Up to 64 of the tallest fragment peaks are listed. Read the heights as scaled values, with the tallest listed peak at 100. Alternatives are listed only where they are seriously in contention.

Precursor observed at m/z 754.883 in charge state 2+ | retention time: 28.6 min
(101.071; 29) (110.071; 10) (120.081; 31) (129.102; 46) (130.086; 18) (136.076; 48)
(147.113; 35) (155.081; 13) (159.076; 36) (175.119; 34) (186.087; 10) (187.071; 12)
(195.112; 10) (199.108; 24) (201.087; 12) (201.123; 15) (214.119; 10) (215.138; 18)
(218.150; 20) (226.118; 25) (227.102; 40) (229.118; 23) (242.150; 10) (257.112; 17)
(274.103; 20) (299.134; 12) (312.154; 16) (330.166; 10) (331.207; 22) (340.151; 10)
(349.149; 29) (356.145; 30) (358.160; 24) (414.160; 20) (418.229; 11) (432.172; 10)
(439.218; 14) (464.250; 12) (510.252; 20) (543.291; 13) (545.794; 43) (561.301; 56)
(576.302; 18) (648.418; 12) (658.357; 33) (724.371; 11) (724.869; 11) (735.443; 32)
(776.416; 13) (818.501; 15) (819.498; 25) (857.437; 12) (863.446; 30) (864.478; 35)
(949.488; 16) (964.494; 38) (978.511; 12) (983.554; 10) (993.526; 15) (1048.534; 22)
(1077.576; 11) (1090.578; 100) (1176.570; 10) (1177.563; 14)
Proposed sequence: TGTGDLTGSISAAETK
Match confidence: fairly confident, 90%
Modifications: none | Monoisotopic mass: 1507.7366 Da | Share of listed intensity explained: 18% | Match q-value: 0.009 | Neutral mass: 1507.751 Da | Residues the ladder does not order: T1-G2, T3-D5, G8-T15
What each peak is:
(101.071; 29)(?) (110.071; 10)(?) (120.081; 31)(?) (129.102; 46)(y1-H2O+) (130.086; 18)(y1-NH3+) (136.076; 48)(?)
(147.113; 35)(y1+) (155.081; 13)(?) (159.076; 36)(b2+) (175.119; 34)(?) (186.087; 10)(?) (187.071; 12)(?)
(195.112; 10)(?) (199.108; 24)(?) (201.087; 12)(?) (201.123; 15)(?) (214.119; 10)(?) (215.138; 18)(?)
(218.150; 20)(?) (226.118; 25)(?) (227.102; 40)(?) (229.118; 23)(?) (242.150; 10)(?) (257.112; 17)(?)
(274.103; 20)(?) (299.134; 12)(b4-H2O+) (312.154; 16)(?) (330.166; 10)(?) (331.207; 22)(?) (340.151; 10)(?)
(349.149; 29)(?) (356.145; 30)(?) (358.160; 24)(?) (414.160; 20)(b5-H2O+) (418.229; 11)(?) (432.172; 10)(b5+)
(439.218; 14)(?) (464.250; 12)(?) (510.252; 20)(?) (543.291; 13)(?) (545.794; 43)(?) (561.301; 56)(?)
(576.302; 18)(?) (648.418; 12)(?) (658.357; 33)(?) (724.371; 11)(?) (724.869; 11)(?) (735.443; 32)(?)
(776.416; 13)(?) (818.501; 15)(?) (819.498; 25)(?) (857.437; 12)(?) (863.446; 30)(y9+) (864.478; 35)(?)
(949.488; 16)(?) (964.494; 38)(y10+) (978.511; 12)(?) (983.554; 10)(?) (993.526; 15)(?) (1048.534; 22)(?)
(1077.576; 11)(y11+) (1090.578; 100)(?) (1176.570; 10)(?) (1177.563; 14)(?)

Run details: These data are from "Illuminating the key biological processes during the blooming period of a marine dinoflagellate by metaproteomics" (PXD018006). Origin (species): Prorocentrum donghaiense. The sample: material: cells (field phytoplankton); setting: coastal sea, dinoflagellate bloom area; extract: tryptic peptides, high-pH reversed-phase fraction. Digest: trypsin. The measurements used Q Exactive HF as the mass spectrometer and HCD for fragmentation.